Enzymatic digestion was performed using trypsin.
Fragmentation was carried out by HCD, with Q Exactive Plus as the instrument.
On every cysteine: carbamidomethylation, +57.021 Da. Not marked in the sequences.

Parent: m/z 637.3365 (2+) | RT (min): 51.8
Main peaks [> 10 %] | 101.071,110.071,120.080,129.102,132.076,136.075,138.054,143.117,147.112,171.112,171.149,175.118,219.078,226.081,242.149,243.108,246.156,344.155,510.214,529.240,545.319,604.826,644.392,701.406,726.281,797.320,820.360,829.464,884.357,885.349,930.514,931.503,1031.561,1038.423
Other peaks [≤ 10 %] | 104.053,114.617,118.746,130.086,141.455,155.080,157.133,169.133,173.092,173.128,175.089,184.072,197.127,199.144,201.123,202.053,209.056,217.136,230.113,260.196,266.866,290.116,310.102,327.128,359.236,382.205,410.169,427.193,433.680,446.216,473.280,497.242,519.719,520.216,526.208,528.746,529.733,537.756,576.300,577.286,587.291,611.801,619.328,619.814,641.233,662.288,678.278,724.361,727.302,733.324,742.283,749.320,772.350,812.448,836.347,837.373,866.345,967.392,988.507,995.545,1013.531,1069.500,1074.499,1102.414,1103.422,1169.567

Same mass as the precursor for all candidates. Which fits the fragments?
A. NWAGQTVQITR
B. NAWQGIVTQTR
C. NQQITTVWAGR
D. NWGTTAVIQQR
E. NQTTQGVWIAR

E

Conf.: secure
Peak labels: 101.07 is immonium Q, 175.12 is y1, 226.08 is b2-NH3, 243.11 is b2, 246.16 is y2, 327.13 is b3-NH3, 344.16 is b3, 359.24 is y3, 427.19 is b4-H2O, 545.32 is y4, 644.39 is y5, 701.41 is y6, 829.46 is y7, 930.51 is y8, 1031.56 is y9
Looks chimeric with: AVAM[Oxidation]SATDGM[Oxidation]MR/2 at m/z 636.77, with 171.11 is b2, 242.15 is b3, 510.21 is y4, 797.32 is y7, 884.36 is y8